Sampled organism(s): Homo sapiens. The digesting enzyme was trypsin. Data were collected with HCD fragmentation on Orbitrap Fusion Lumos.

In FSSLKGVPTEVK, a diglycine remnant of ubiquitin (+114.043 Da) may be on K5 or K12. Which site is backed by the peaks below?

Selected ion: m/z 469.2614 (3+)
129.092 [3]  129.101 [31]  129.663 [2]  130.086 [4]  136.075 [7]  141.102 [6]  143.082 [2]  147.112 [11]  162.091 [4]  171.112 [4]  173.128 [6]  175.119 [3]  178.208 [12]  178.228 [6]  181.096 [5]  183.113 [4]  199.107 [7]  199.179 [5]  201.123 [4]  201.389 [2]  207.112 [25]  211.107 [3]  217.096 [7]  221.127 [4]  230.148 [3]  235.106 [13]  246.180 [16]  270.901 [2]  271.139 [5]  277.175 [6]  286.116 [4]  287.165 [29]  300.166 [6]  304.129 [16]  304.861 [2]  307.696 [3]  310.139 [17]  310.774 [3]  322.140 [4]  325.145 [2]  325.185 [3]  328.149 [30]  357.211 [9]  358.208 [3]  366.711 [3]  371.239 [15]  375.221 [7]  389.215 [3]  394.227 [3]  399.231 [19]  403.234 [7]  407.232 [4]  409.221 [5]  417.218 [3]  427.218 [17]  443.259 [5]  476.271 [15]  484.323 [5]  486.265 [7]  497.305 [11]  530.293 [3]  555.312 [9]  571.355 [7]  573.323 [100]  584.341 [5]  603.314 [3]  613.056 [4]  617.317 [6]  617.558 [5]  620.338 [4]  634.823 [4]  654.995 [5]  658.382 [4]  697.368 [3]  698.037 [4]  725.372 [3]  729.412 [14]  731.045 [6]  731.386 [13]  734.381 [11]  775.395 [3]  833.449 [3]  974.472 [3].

The ions y2 at 246.180, y5 2+ at 287.165 and y4 at 476.271 fit K5 and not K12. The modification resides on K5; written in full, FSSLK(gg)GVPTEVK.

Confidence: 0.99
Fragment ions: y1-H2O (129.101); y1-NH3 (130.086); y1 (147.112); PT-CO internal (171.112); SL-CO internal (173.128); PT-H2O internal (181.096); SL-H2O internal (183.113); PT internal (199.107); SL internal (201.123); a2 (207.112); b2-H2O (217.096); b2 (235.106); y2 (246.180); y5 2+ (287.165); K(gg)G internal (300.166); b3-H2O (304.129); PTE-H2O internal (310.139); b3 (322.140); PTE internal (328.149); y3-H2O (357.211); y3 (375.221); K(gg)GV internal (399.231); VPTE internal (427.218); SLK(gg) internal (443.259); y4 (476.271); SSLK(gg) internal (530.293); y5-H2O (555.312); y5 (573.323); y7 (729.412); b6 (734.381); b7 (833.449)